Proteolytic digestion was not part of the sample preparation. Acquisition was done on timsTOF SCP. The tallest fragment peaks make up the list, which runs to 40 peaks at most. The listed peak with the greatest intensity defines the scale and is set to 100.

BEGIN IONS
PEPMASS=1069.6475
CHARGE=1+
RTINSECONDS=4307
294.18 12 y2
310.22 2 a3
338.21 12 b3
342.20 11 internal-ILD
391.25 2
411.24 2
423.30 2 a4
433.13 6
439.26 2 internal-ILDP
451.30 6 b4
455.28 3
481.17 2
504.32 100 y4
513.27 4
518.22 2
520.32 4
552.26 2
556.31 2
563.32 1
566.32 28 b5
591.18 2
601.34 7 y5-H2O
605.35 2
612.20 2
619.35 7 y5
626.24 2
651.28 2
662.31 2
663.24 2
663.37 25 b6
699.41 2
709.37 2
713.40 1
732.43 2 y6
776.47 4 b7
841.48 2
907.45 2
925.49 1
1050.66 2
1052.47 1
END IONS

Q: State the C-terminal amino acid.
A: Lysine, i.e. K.

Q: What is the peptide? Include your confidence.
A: [Gln->pyro-Glu]-QLILDPIFK (99%)